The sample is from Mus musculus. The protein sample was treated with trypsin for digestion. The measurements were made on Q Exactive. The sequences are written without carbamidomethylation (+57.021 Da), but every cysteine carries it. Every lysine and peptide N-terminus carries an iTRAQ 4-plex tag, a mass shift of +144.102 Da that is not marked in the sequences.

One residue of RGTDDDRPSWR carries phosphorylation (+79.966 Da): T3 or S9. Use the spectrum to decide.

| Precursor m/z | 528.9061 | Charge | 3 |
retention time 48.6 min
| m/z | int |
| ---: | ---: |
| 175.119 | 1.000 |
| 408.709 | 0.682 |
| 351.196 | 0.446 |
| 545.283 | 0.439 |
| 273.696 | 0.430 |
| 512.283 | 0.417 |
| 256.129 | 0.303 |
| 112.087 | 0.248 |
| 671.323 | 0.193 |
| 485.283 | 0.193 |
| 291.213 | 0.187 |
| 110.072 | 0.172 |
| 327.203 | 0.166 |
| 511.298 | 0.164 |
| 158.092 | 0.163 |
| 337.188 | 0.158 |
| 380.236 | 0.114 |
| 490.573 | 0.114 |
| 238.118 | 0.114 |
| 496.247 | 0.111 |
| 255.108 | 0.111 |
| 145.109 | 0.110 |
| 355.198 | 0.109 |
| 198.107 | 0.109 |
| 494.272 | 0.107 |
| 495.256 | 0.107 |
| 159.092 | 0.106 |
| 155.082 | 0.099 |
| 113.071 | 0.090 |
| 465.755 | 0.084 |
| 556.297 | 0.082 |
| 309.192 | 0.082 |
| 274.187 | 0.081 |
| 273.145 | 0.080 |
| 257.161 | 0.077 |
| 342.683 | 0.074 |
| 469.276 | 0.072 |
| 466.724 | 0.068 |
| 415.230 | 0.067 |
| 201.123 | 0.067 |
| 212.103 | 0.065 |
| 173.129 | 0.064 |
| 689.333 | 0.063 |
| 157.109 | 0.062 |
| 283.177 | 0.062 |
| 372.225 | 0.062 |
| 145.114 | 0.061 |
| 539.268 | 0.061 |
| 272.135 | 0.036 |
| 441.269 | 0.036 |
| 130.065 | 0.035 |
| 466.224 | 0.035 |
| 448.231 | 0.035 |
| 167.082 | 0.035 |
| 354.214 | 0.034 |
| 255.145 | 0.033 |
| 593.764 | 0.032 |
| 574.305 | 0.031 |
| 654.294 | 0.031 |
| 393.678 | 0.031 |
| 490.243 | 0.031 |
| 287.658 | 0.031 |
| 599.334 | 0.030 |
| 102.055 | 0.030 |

Looking at y5++ at 351.196, y6++ at 408.709 and y4 at 545.283, the match is with T3, not with S9. Localized to T3: RGT(+79.97)DDDRPSWR.

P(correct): 99%
Annotation: y1 at 175.119, y6++ at 408.709, y5++ at 351.196, y4 at 545.283, imm R-NH3 at 112.087, b5-H3PO4 at 671.323, y1-NH3 at 158.092, precursor-H3PO4+++ at 496.247, whole tag at 145.109, imm W at 159.092, b4-H3PO4 at 556.297, y4++ at 273.145, y5-NH3++ at 342.683, y1-H2O at 157.109, internal-DR at 272.135, b3-H3PO4 at 441.269, y7++ at 466.224, y3 at 448.231, y10-H3PO4++ at 593.764, b6-H3PO4++ at 393.678